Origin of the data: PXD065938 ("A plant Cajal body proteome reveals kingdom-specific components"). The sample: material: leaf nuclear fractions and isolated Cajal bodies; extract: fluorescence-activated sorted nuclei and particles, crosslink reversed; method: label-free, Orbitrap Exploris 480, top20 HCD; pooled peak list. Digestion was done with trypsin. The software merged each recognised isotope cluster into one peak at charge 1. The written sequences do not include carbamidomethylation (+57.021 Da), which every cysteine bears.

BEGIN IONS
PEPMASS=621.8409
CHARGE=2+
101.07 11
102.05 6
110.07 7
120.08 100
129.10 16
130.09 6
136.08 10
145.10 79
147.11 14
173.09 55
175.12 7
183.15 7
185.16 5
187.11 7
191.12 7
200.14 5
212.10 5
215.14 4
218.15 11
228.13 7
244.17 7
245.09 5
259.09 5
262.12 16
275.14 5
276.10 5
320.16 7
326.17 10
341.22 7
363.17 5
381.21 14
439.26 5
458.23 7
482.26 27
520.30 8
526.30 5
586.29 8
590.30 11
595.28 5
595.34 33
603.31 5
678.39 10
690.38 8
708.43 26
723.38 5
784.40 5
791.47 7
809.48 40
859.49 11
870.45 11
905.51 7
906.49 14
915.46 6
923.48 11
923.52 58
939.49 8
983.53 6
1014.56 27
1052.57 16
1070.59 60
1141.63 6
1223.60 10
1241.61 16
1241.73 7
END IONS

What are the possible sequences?
TAFNTLLTYAK
Reliability: 99%

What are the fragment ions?
immonium F (120.08); y1-H2O (129.10); y1-NH3 (130.09); immonium Y (136.08); a2 (145.10); y1 (147.11); b2 (173.09); y2-H2O (200.14); internal TL (215.14); y2 (218.15); internal FN (262.12); b3 (320.16); internal FNT (363.17); y3 (381.21); y4 (482.26); y5 (595.34); y6 (708.43); y7-H2O (791.47); y7 (809.48); y8-H2O (905.51); y8-NH3 (906.49); y8 (923.52); y9-H2O (1052.57); y9 (1070.59); y10 (1141.63)